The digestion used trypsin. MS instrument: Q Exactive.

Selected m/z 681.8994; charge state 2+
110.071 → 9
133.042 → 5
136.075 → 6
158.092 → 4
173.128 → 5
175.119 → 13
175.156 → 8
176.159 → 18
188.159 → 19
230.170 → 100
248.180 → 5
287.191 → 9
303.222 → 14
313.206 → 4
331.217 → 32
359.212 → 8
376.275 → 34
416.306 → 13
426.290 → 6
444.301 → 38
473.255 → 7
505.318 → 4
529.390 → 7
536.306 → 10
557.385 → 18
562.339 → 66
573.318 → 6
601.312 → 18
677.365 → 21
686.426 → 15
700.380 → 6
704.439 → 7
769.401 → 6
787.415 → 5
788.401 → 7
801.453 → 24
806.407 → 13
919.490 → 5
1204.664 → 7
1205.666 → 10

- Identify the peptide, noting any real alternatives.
  (tmt)-TLIEN(deam)GEK(tmt) - almost certain

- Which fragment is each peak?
  y1 (376.28) | y2 (505.32) | y3 (562.34) | y4 (677.37) | y5 (806.41) | y6 (919.49) | b1 (331.22) | b2 (444.30) | b3 (557.39) | b4 (686.43) | b5 (801.45) | y5-H2O (788.40) | b2-H2O (426.29) | a1 (303.22) | a2 (416.31) | a3 (529.39) | cleaved tag (230.17)

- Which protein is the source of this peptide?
  Nuclear pore glycoprotein p62 (NUP62, P37198), residues 364 to 371.

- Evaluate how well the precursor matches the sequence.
  theoretical_mz=681.8977; error=+2.5 ppm.

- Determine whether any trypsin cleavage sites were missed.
  No, none.